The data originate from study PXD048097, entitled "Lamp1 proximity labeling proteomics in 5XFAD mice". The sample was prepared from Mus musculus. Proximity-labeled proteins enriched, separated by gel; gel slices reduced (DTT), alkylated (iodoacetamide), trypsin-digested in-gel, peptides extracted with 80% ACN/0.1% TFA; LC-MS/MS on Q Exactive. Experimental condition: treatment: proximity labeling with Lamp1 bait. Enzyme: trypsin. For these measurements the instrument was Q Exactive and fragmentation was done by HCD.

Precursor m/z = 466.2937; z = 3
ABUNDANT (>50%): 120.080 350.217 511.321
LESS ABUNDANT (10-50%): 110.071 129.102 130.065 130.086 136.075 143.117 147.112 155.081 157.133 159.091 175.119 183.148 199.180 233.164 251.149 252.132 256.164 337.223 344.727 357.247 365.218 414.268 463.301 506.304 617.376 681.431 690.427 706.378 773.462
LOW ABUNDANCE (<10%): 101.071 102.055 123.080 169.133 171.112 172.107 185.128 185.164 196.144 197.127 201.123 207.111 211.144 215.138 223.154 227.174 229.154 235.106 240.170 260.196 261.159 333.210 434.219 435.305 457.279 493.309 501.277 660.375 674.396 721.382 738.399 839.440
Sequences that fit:
* LVHIPGVGLPGPIK: 99%
Modified residues: none
Theoretical neutral mass: 1395.8602 Da
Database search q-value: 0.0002
Source protein: Serine/threonine-protein kinase 11-interacting protein (Stk11ip, Q3TAA7)
What each peak is: {"147.112": "y1 +K", "260.196": "y2 +I", "357.247": "y3 +P", "414.268": "y4 +G", "511.321": "y5 +P", "256.164": "y5(2+)", "681.431": "y7 +GL", "350.217": "b3 +LVH", "463.301": "b4 +I", "617.376": "b6 +PG", "773.462": "b8 +VG", "129.102": "y1-H2O", "130.086": "y1-NH3", "185.164": "a2", "435.305": "a4", "143.117": "int GL-CO", "155.081": "int PG", "171.112": "int GL", "183.148": "int IP-CO", "211.144": "int IP", "223.154": "int HI-CO", "251.149": "int HI", "252.132": "int PGP", "365.218": "int LPGP", "110.071": "imm. H"}